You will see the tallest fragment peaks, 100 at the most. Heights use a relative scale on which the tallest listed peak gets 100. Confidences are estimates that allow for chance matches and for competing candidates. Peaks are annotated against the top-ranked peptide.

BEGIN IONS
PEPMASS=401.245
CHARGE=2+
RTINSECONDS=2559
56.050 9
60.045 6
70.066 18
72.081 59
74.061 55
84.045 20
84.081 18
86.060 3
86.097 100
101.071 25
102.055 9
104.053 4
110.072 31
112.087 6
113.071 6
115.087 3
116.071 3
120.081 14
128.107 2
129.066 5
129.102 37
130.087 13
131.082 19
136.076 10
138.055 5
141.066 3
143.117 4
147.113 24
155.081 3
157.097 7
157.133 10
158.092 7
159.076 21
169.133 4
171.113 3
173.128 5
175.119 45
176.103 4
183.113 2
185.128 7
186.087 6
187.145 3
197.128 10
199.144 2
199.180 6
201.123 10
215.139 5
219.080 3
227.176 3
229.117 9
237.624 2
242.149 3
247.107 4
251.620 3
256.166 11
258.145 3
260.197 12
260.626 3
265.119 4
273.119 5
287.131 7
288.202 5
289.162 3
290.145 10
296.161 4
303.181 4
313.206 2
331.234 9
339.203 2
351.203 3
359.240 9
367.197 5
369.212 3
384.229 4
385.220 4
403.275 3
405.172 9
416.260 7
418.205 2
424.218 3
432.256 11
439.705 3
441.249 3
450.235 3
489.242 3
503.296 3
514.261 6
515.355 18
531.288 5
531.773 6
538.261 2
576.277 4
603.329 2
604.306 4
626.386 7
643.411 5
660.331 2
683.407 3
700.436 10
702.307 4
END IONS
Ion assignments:
y(1)+	147.113
y(2)+	260.197
y(3)+	331.234
y(5)+	515.355
y(6)+	643.411
y(7)+	700.436
b(2)+	159.076
y(1)-H2O+	129.102
y(1)-NH3+	130.087
y(6)-NH3+	626.386
y(7)-NH3+	683.407
b(2)-H2O+	141.066
a(1)+	74.061
a(2)+	131.082
LAA internal	256.166
Q-NH3 immonium	84.045
K-NH3 immonium	84.081
L/I immonium	86.097
Q immonium	101.071
Best candidate: TGQLAAIK [almost certain]
Modifications: none; Cleavages seen: 6 of 7; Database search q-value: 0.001; Observed mass: 800.475 Da; Order not shown by the fragments: L4-A5

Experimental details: The biological source of the sample is Mus musculus. Recorded for this sample: material: whole brain lysate immunoprecipitate; treatment: anti-Gαo IP, GTPγS; dose: 100 µM nucleotide; extract: gel plug in-gel tryptic digest. The protein sample was treated with trypsin for digestion. The spectra were recorded on Q Exactive Plus.